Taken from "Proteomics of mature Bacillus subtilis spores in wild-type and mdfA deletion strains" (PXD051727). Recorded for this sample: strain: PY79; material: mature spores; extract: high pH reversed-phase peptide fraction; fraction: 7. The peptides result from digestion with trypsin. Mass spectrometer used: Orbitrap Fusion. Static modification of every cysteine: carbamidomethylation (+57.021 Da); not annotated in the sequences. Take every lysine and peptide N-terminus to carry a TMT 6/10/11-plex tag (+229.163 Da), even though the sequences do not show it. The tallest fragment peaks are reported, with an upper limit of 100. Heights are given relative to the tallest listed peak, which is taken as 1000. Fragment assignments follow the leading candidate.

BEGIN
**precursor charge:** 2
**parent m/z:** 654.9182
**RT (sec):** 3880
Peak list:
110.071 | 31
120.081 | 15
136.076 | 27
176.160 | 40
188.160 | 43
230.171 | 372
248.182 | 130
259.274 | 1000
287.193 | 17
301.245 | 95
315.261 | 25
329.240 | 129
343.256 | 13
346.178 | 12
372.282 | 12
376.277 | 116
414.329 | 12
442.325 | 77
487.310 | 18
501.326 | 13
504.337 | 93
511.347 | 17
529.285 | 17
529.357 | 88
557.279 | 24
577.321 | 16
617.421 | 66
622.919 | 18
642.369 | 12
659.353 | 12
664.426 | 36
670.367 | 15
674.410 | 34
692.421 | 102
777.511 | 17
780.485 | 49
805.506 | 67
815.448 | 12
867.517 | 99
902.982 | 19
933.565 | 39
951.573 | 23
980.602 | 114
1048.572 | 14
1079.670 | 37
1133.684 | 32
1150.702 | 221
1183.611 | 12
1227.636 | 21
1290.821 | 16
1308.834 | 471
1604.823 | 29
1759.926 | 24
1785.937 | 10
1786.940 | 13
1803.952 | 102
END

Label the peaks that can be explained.
136.076 (immonium Y); 230.171 (whole tag); 301.245 (a1); 329.240 (b1); 376.277 (y1); 414.329 (a2); 442.325 (b2); 487.310 (y2-17); 504.337 (y2); 511.347 (b3-18); 529.357 (b3); 617.421 (y3); 664.426 (a4); 674.410 (b4-18); 692.421 (b4); 777.511 (a5); 780.485 (y4); 805.506 (b5); 867.517 (y5); 933.565 (b6); 980.602 (y6); 1308.834 (precursor)

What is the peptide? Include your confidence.
VLSYIQK (firm)

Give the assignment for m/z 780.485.
m/z 780.485 = y4; the last 4 residues (YIQK), charge 1+.

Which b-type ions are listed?
b1, b2, b3, b4, b5 and b6.

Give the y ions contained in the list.
y1, y2, y3, y4, y5 and y6.